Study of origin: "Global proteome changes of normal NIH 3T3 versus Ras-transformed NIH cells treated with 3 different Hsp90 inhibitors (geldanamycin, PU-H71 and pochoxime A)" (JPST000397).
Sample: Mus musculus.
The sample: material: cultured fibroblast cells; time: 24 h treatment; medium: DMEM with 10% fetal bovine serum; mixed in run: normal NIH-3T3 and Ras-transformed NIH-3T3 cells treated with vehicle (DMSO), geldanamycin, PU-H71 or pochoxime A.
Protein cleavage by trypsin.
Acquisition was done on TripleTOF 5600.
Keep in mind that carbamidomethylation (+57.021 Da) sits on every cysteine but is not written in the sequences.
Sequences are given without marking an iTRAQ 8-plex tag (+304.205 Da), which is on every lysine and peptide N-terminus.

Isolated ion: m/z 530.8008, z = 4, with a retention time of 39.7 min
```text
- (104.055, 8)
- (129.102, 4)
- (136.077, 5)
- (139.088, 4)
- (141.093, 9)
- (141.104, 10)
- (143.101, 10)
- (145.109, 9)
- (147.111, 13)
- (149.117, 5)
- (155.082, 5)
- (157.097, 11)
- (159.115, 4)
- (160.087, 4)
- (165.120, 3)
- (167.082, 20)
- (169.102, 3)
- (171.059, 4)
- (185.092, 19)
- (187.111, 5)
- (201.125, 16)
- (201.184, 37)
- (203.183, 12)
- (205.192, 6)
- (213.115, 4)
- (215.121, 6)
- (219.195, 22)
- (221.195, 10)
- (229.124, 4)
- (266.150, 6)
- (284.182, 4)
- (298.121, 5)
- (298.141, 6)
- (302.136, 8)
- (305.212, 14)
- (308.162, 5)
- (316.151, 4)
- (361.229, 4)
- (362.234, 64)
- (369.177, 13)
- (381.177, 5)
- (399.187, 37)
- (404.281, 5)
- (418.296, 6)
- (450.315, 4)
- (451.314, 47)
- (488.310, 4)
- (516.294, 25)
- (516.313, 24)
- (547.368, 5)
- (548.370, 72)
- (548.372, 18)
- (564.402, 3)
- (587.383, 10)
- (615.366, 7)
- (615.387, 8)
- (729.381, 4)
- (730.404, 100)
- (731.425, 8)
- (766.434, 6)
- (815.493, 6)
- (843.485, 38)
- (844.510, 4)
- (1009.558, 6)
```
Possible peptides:
1. GPGVDLPSVDLSMPK (confident, 99%)
Modified residues: only the fixed ones; Formula: C80[13C]14H158N22[15N]2O28S; Mass error: -3.2 ppm; Intensity explained: 49%; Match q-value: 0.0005; Protein: AHNAK nucleoprotein (Ahnak, E9Q616); Protein positions: 5062-5076; Precursor neutral mass: 2119.174 Da
Peaks accounted for: b5 at 730.404, b1 at 362.234, y1 at 451.314, b6 at 843.485, internal PSVD at 399.187, b3 at 516.313, y2 at 548.372, tag ion at 305.212, internal PGVD at 369.177, a4 at 587.383, internal SVD at 302.136, b4 at 615.387, immonium M at 104.055, internal DLS-H2O at 298.141, a6 at 815.493, b8-H2O at 1009.558, y4 at 766.434, internal DLS at 316.151, a3 at 488.310